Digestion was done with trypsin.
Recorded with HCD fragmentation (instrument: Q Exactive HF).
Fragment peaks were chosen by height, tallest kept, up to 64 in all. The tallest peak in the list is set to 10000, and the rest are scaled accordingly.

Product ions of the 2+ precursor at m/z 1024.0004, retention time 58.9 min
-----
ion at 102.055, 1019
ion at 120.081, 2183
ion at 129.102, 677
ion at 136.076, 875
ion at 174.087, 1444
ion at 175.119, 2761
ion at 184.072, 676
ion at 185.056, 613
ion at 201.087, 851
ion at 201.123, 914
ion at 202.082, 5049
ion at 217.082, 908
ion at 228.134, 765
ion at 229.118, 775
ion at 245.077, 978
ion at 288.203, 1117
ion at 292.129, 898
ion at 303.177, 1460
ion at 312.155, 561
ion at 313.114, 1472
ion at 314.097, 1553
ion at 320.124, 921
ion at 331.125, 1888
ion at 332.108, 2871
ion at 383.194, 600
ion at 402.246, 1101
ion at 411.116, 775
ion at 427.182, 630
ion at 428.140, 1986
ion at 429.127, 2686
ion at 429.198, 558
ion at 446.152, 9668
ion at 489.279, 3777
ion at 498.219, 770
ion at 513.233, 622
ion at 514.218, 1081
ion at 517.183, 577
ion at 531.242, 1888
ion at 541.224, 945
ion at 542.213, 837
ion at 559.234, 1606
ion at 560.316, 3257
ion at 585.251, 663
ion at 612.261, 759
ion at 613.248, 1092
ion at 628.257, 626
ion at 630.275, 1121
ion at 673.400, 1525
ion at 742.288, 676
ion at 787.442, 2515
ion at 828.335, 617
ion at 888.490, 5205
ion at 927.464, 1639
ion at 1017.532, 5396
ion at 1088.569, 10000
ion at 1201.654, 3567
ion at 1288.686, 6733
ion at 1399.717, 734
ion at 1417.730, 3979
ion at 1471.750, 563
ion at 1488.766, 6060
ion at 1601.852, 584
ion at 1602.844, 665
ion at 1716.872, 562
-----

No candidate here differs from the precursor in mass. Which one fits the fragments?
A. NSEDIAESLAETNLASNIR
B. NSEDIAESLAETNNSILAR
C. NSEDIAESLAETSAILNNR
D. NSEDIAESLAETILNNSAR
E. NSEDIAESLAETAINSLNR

Choice A, NSEDIAESLAETNLASNIR. b and y ions with a match: 21 for A, 17 for B, 16 for C, 16 for D and 18 for E.

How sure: 99%
Fragment ions: 102.055 imm(E); 174.087 a2; 175.119 y1; 184.072 b2-H2O; 185.056 b2-NH3; 201.087 internal AE; 201.123 internal SL; 202.082 b2; 217.082 internal SE; 228.134 internal NL; 229.118 internal DI; 245.077 internal ED; 288.203 y2; 313.114 b3-H2O; 314.097 b3-NH3; 331.125 b3; 332.108 internal SED; 402.246 y3; 428.140 b4-H2O; 429.127 b4-NH3; 429.198 internal EDIA; 446.152 b4; 489.279 y4; 531.242 a5; 541.224 b5-H2O; 542.213 b5-NH3; 559.234 b5; 560.316 y5; 612.261 b6-H2O; 613.248 b6-NH3; 630.275 b6; 673.400 y6; 742.288 b7-NH3; 787.442 y7; 828.335 b8-H2O; 888.490 y8; 1017.532 y9; 1088.569 y10; 1201.654 y11; 1288.686 y12; 1399.717 y13-H2O; 1417.730 y13; 1471.750 y14-NH3; 1488.766 y14; 1601.852 y15; 1602.844 y15+i; 1716.872 y16